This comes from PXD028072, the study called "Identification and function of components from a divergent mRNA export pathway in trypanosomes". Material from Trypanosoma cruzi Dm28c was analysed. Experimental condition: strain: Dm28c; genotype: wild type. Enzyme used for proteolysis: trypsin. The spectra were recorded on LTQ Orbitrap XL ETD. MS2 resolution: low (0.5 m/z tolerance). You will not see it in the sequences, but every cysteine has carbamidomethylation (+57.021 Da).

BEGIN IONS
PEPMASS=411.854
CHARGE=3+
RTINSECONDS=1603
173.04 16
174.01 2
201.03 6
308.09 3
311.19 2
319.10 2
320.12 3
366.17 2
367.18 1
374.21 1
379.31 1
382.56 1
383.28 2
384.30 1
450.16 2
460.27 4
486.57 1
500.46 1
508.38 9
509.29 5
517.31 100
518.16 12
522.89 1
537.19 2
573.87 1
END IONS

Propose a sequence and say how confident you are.
SINNHMSMSGR
Certainty: almost certain, 99%
Alternatives: none

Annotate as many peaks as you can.
  173.04 a2
  201.03 b2
  319.10 y3
  450.16 y4
  460.27 y8^2
  508.38 y9-H2O^2
  517.31 y9^2
  537.19 y5

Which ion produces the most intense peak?
The peak at m/z 517.31 is the ion y9^2, which here means the last 9 residues (NNHMSMSGR), charge 2+.

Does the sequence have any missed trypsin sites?
Zero.

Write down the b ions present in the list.
b2.

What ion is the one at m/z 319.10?
That's y3 at m/z 319.10, in other words the last 3 residues (SGR), charge 1+.